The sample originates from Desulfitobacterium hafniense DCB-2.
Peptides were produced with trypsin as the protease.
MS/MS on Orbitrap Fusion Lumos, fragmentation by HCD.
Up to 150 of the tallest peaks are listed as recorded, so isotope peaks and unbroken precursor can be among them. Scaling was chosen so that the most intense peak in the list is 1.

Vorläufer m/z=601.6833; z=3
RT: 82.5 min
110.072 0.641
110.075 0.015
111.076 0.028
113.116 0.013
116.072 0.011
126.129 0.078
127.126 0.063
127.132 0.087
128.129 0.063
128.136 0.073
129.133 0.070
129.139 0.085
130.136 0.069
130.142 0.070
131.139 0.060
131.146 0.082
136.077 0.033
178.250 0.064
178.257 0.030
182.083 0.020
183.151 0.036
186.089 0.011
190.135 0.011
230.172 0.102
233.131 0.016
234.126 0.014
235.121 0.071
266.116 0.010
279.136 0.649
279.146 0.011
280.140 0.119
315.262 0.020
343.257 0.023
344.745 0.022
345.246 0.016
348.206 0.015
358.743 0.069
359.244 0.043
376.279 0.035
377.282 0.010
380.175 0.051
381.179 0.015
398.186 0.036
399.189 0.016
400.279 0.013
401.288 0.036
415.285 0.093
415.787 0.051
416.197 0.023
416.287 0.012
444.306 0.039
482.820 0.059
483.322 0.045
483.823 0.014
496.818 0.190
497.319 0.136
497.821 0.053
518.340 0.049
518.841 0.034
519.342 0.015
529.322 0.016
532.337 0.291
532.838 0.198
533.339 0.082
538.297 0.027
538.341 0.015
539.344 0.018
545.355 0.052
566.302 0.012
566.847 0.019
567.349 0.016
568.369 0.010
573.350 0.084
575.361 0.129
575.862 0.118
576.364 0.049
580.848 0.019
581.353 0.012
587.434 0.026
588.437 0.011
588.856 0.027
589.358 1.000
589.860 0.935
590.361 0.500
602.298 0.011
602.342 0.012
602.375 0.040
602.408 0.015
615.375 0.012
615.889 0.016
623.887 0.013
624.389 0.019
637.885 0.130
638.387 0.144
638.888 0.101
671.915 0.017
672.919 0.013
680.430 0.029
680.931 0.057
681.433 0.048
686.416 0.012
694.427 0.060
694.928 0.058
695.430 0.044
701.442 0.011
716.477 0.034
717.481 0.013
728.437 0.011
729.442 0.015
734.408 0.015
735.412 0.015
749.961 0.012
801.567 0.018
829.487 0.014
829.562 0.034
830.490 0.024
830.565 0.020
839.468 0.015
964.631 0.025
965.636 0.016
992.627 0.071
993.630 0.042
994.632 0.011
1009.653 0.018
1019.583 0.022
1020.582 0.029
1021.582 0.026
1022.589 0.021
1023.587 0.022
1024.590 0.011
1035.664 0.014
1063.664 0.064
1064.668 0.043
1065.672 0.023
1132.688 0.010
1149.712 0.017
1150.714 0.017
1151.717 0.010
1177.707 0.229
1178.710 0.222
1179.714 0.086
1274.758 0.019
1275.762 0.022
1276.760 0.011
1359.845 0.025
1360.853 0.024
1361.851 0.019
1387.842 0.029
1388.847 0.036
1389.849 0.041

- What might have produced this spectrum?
  [+229.1629]-K[+229.1629]ELYANPLHPY
Probability correct: 0.99

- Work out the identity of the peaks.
  110.072: immonium H
111.076: immonium H isotope
126.129: reporter
127.126: reporter
127.132: reporter
128.129: reporter
128.136: reporter
129.133: reporter
129.139: reporter
130.136: reporter
130.142: reporter
131.139: reporter
131.146: reporter
136.077: immonium Y
182.083: y1
186.089: internal-AN
230.172: tag ion
235.121: internal-HP
279.136: y2
280.140: y2 isotope
348.206: internal-PLH
358.743: b2²⁺
359.244: b2²⁺ isotope
398.186: y3-H2O
399.189: y3-H2O isotope
415.285: b3²⁺
415.787: b3²⁺ isotope
416.197: y3
416.287: b3²⁺ 2nd isotope
496.818: b4²⁺
497.319: b4²⁺ isotope
497.821: b4²⁺ 2nd isotope
532.337: b5²⁺
532.838: b5²⁺ isotope
533.339: b5²⁺ 2nd isotope
580.848: b6-NH3²⁺
581.353: b6-NH3²⁺ isotope
587.434: b1
588.437: b1 isotope
589.358: b6²⁺
589.860: b6²⁺ isotope
590.361: b6²⁺ 2nd isotope
637.885: b7²⁺
638.387: b7²⁺ isotope
638.888: b7²⁺ 2nd isotope
694.427: b8²⁺
694.928: b8²⁺ isotope
695.430: b8²⁺ 2nd isotope
716.477: b2
717.481: b2 isotope
801.567: a3
829.562: b3
830.565: b3 isotope
964.631: a4
965.636: a4 isotope
992.627: b4
993.630: b4 isotope
994.632: b4 2nd isotope
1035.664: a5
1063.664: b5
1064.668: b5 isotope
1065.672: b5 2nd isotope
1149.712: a6
1150.714: a6 isotope
1151.717: a6 2nd isotope
1177.707: b6
1178.710: b6 isotope
1179.714: b6 2nd isotope
1274.758: b7
1275.762: b7 isotope
1276.760: b7 2nd isotope
1359.845: a8
1360.853: a8 isotope
1361.851: a8 2nd isotope
1387.842: b8
1388.847: b8 isotope
1389.849: b8 2nd isotope

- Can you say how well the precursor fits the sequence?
  Computed m/z 601.6784, giving +8.2 ppm error.

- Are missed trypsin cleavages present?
  Missed cleavage count: 1; located after K1.

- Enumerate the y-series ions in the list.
  y1, y2 and y3.

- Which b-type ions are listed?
  b1, b2, b3, b4, b5, b6, b7 and b8.